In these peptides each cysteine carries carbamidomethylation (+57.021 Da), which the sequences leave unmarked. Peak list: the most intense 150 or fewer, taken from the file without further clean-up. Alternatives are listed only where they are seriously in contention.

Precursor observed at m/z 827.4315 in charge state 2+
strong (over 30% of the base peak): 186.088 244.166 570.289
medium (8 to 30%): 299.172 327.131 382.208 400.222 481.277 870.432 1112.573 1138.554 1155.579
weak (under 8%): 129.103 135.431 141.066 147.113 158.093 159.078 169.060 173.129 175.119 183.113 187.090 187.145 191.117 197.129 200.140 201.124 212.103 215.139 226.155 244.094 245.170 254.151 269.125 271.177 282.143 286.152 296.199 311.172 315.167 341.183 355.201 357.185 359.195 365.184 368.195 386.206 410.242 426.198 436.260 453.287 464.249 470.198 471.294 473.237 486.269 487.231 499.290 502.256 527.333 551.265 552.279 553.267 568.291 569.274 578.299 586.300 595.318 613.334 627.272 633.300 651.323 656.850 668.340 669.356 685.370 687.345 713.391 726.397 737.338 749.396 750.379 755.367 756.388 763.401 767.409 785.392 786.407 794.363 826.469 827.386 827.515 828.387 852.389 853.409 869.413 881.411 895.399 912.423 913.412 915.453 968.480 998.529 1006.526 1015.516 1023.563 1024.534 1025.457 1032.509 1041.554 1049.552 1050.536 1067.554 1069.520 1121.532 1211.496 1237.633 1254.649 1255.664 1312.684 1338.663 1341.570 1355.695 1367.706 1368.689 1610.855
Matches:
- ANITVNK(+43.01)NSVPNDPK - very likely, 90%
Formula: C69H116N22O25
Calculated mass: 1652.8482 Da
Precursor error: +0.2 ppm
Explained intensity: 74%
Bond coverage: 13 of 14
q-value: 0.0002
Residues the ladder does not order: A1-N2
Fragment matches: y1 = 147.11, y2 = 244.17, y3 = 359.20, y4 = 473.24, y5 = 570.29, y6 = 669.36, y7 = 756.39, y8 = 870.43, y10 = 1155.58, y10 2+ = 578.30, y11 = 1254.65, y12 = 1355.70, b2 = 186.09, b3 = 299.17, b4 = 400.22, b5 = 499.29, b6 = 613.33, y1-H2O = 129.10, y2-H2O = 226.16, y3-H2O = 341.18, y5-H2O = 552.28, y5-NH3 = 553.27, y8-NH3 = 853.41, y10-NH3 = 1138.55, y11-NH3 = 1237.63, y12-NH3 = 1338.66, b2-NH3 = 169.06, b3-NH3 = 282.14, b4-H2O = 382.21, b5-H2O = 481.28, b6-H2O = 595.32, b7-NH3 = 767.41, b9-NH3 = 968.48, b10-NH3 = 1067.55, a2 = 158.09, a3 = 271.18, a5 = 471.29, internal-TV-CO = 173.13, internal-TV-H2O = 183.11, internal-IT-CO = 187.15, internal-VP = 197.13, internal-TV = 201.12, internal-PN = 212.10, internal-IT = 215.14, internal-NK(+43.01) = 286.15, internal-VPN = 311.17, internal-TVN = 315.17, internal-PND = 327.13, internal-VPND = 426.20, internal-TVNK(+43.01) = 486.27, internal-NK(+43.01)NS = 487.23, b2 isotope = 187.09, y2 isotope = 245.17

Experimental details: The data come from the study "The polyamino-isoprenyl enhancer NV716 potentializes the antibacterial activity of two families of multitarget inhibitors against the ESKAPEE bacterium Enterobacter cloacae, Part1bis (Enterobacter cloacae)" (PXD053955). organism=Enterobacter cloacae. Sample conditions: strain: ATCC 23355; material: cell lysate; extract: streptavidin enrichment of click-labelled proteins. enzyme=trypsin. The mass spectrometer was Q Exactive Plus. Multiply charged fragments may be listed at their singly charged m/z, since the data were charge-deconvoluted.